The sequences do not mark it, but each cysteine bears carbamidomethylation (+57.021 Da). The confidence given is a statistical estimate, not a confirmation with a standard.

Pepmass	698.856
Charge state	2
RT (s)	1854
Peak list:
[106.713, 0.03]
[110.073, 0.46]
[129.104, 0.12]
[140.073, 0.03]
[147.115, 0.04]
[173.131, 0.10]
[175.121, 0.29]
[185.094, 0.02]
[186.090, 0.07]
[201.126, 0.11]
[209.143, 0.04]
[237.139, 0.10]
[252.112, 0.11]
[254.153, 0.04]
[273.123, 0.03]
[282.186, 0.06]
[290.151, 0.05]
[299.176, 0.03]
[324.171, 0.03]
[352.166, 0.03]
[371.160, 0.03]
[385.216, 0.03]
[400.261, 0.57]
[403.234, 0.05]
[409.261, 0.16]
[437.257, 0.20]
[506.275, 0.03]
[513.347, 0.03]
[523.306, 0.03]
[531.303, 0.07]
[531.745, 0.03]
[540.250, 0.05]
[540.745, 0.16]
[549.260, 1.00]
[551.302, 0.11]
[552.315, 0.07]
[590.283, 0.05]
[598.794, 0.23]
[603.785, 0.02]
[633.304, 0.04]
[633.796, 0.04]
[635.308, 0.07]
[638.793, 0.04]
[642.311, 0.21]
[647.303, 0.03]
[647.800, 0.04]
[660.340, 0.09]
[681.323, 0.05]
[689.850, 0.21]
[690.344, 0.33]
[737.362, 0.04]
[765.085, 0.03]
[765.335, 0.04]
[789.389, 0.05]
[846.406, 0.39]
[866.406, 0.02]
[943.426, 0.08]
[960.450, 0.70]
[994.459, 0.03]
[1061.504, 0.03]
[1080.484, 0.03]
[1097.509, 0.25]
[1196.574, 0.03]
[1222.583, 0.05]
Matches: {"LSVHNGEEQLDR": "near certain"}
Mods: none
Chemical formula: C57H93N19O22
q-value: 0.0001
From protein: HPr kinase/phosphorylase (hprK, A0AAW9JVU7)
Residues: 16-27
Protein's organism: Carnobacterium maltaromaticum
Order taken from the database: none
Fragment assignments: 175.121 y1 | 290.151 y2 | 403.234 y3 | 660.340 y5 | 789.389 y6 | 846.406 y7 | 960.450 y8 | 1097.509 y9 | 549.260 y9(2+) | 1196.574 y10 | 598.794 y10(2+) | 642.311 y11(2+) | 201.126 b2 | 437.257 b4 | 551.302 b5 | 737.362 b7 | 866.406 b8 | 1222.583 b11 | 273.123 y2-17 | 943.426 y8-17 | 1080.484 y9-17 | 540.250 y9-18(2+) | 540.745 y9-17(2+) | 590.283 y10-17(2+) | 633.304 y11-18(2+) | 633.796 y11-17(2+) | 282.186 b3-18 | 173.131 a2 | 409.261 a4 | 523.306 a5 | 689.850 precursor-18(2+) | 690.344 precursor-17(2+) | 209.143 int. VH-28 | 237.139 int. VH | 252.112 int. HN | 324.171 int. SVH | 110.073 Imm-H

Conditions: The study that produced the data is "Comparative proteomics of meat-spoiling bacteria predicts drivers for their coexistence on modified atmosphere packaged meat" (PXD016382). Experimental condition: material: bacterial cells; medium: meat simulation medium; time: exponential growth phase. Peptides were produced with trypsin as the protease. Instrument: Q Exactive HF-X (fragmentation by HCD).